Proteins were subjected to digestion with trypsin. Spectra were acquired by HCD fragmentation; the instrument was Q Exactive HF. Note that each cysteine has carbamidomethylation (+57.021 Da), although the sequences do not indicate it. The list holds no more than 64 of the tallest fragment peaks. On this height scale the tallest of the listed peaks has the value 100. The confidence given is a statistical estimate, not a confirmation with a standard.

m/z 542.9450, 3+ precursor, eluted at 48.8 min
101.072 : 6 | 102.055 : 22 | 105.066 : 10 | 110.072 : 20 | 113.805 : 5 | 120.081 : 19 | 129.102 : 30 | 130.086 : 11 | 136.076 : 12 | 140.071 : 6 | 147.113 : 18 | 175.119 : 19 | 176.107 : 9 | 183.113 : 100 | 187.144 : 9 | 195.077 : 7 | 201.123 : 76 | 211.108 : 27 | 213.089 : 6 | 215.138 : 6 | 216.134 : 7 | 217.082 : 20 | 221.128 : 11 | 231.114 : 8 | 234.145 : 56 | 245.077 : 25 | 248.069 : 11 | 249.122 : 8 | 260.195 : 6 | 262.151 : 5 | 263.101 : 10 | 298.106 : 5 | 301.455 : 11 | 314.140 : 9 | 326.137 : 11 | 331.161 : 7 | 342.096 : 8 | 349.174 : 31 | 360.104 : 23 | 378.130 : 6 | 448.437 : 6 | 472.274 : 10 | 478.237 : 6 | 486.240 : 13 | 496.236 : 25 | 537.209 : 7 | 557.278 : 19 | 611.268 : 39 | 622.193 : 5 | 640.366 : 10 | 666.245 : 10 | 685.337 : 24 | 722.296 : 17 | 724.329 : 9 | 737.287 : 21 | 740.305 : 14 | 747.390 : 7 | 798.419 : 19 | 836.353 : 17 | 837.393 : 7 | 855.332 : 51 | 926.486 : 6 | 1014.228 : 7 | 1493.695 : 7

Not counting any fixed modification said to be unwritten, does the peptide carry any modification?
None.

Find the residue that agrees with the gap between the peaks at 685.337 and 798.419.
The spacing of 113.082 matches leucine or isoleucine (L/I), whose residue mass is 113.084.

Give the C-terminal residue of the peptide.
Arginine, R.

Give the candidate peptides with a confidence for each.
ETTLAANQLQAHSSR [0.99]

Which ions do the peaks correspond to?
685.337 → y6
102.055 → a1
110.072 → Imm-H
557.278 → y5
798.419 → y7
175.119 → y1
486.240 → y4
926.486 → y8
213.089 → b2-H2O
101.072 → Imm-Q
262.151 → y2
Likely interfering peptide: EVDEDFDSK, 2+, precursor 542.23. Ions: y1 147.113, y2 234.145, y3 349.174, y5 611.268, y6 740.305, y7 855.332